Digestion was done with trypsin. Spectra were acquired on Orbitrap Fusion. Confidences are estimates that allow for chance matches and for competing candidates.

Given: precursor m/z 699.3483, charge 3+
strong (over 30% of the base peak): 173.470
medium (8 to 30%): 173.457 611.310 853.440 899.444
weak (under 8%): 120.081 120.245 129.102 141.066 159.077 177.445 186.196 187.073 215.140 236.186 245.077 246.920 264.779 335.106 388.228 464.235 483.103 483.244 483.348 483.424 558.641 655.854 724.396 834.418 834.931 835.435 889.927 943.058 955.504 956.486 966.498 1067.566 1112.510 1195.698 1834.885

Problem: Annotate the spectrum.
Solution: 464.235 = y4 | 611.310 = y5 | 724.396 = y6 | 853.440 = y7 | 966.498 = y8 | 1067.566 = y9 | 655.854 = y11²⁺ | 834.418 = y14²⁺ | 955.504 = y16²⁺ | 187.073 = b2 | 129.102 = y1-H2O | 835.435 = y7-H2O | 889.927 = y15-H2O²⁺ | 1112.510 = b10-H2O | 159.077 = a2 | 120.081 = Imm-F

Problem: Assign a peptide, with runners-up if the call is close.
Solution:
- ADIEDELDKTIELFSTEK: very strong